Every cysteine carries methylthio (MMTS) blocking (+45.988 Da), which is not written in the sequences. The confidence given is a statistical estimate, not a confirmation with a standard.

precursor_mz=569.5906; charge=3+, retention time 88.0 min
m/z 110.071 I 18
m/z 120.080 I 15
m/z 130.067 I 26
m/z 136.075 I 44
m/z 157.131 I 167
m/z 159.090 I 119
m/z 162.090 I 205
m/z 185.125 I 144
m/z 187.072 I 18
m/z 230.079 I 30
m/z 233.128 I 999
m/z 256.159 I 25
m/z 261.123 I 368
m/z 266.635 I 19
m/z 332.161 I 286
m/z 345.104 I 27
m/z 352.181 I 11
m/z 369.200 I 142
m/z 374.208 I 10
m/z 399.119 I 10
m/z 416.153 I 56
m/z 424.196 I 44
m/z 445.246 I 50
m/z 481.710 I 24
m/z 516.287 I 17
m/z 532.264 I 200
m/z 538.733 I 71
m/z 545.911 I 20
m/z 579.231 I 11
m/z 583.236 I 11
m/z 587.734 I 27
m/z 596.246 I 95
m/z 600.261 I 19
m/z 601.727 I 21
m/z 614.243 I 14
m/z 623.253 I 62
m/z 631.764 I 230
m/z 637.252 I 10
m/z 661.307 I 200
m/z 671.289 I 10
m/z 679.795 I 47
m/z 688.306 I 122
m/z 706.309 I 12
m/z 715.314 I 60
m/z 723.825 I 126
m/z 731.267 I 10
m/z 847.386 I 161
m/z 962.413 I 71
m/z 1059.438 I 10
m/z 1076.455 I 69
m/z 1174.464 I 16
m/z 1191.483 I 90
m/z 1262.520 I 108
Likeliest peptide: [Delta:H(2)C(2)]-AYALADNDWEYHGR
ID confidence: 0.80
Other possibilities: none found
Identified fragments: immonium H 110.071, immonium Y 136.075, immonium W 159.090, int. AD 187.072, int. DN 230.079, a2 233.128, b2 261.123, y4^2 266.635, b3 332.161, int. DND 345.104, y3 369.200, y6^2 424.196, b4 445.246, y7^2 481.710, b5 516.287, y4 532.264, y8^2 538.733, y9-NH3^2 587.734, y9^2 596.246, y10-NH3^2 623.253, y10^2 631.764, y5 661.307, y11-NH3^2 679.795, y11^2 688.306, y12-NH3^2 715.314, y12^2 723.825, y6 847.386, y7 962.413, y8-NH3 1059.438, y8 1076.455, y9-NH3 1174.464, y9 1191.483, y10 1262.520

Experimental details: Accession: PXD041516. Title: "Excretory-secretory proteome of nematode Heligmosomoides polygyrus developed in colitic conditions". Derived from Heligmosomoides polygyrus bakeri. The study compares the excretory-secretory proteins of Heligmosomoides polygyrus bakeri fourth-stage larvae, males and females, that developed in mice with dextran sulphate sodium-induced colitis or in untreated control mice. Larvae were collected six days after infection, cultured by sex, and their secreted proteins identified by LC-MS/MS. Sample conditions: material: excretory-secretory products; time: L4 stage (6 days post infection). The protease here was trypsin. Data acquired on LTQ Orbitrap Elite.